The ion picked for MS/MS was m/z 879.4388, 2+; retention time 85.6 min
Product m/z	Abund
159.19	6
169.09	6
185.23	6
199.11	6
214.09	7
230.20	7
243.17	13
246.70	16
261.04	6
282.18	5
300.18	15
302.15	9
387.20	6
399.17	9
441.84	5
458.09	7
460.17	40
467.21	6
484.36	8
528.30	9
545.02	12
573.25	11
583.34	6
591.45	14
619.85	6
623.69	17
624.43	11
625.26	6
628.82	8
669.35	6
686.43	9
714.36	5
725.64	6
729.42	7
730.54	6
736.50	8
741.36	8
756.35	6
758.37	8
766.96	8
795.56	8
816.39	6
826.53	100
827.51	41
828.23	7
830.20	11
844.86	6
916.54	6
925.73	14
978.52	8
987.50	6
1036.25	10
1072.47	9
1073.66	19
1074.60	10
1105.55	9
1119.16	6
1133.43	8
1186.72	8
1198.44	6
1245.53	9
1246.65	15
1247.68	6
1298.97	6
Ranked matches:
1) NDDDILFVPAPDTIGR - strong, 90%
PTMs: none
Elemental formula: C77H120N20O27
Error: -0.1 ppm
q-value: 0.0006
Neutral mass: 1756.863 Da
Residues the ladder does not order: N1-D2, A10-R16
Assigned peaks: y7 = 729.42, y8 = 826.53, y9 = 925.73, y10 = 1072.47, y12 = 1298.97, b2 = 230.20, b4 = 460.17, b5 = 573.25, b6 = 686.43, y2-18 = 214.09, b6-17 = 669.35, b7-17 = 816.39, y8 13C = 827.51

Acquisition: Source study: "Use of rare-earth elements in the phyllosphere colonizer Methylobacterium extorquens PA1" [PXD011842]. The sample material stems from Methylorubrum extorquens PA1. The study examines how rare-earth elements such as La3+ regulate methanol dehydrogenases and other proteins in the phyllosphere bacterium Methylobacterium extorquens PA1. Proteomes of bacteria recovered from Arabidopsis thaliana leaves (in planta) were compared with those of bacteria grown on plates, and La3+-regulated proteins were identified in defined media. The sample: strain: PA1; material: bacterial cells. Cleavage enzyme: trypsin. Run on Orbitrap Fusion, fragmented with HCD. Low-resolution MS/MS; allow 0.5 m/z on fragment masses.